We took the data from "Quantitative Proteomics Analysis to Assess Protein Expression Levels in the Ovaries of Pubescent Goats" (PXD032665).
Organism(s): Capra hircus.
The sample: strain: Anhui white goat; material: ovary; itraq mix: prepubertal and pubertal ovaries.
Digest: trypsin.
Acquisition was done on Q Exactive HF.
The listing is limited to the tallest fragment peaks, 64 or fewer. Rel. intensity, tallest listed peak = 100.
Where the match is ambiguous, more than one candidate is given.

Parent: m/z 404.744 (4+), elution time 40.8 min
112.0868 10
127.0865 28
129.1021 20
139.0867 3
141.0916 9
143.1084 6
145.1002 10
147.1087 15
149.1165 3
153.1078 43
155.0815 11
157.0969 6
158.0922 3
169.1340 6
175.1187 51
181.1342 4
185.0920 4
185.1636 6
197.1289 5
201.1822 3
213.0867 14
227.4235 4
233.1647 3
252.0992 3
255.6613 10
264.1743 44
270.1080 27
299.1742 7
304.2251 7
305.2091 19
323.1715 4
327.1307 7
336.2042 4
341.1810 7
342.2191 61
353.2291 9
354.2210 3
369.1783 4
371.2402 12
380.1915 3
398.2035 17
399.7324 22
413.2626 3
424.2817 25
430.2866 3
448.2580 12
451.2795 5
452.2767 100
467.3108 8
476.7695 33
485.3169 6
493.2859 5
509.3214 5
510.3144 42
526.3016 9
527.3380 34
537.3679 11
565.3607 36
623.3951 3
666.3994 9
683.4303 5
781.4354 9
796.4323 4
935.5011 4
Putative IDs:
* (itraq8)-FLVGPDGVPVRR (confident)
Mods: an iTRAQ 8-plex tag on the N-terminus; Calculated monoisotopic mass: 1614.9513 Da; Share of listed intensity explained: 77%; Bonds covered: 9 of 11
Interpreted peaks: 112.0868 [imm. R-NH3] | 127.0865 [internal-GP-CO] | 129.1021 [internal-VG-CO] | 155.0815 [internal-GP] | 157.0969 [internal-VG] | 158.0922 [y1-NH3] | 169.1340 [internal-VP-CO] | 175.1187 [y1] | 185.0920 [internal-PD-CO] | 197.1289 [internal-VP] | 213.0867 [internal-PD] | 255.6613 [y4-NH3^2] | 264.1743 [y4^2] | 270.1080 [internal-GPD] | 299.1742 [y8^3] | 305.2091 [whole tag] | 327.1307 [internal-GPDG] | 342.2191 [y6^2] | 353.2291 [internal-PVR] | 369.1783 [internal-VGPD] | 399.7324 [y7^2] | 413.2626 [y3-NH3] | 424.2817 [a1] | 430.2866 [y3] | 448.2580 [y8^2] | 452.2767 [b1] | 476.7695 [y9^2] | 510.3144 [y4-NH3] | 526.3016 [y10^2] | 527.3380 [y4] | 537.3679 [a2] | 565.3607 [b2] | 666.3994 [y6-NH3] | 683.4303 [y6] | 781.4354 [y7-NH3] | 935.5011 [y9-NH3]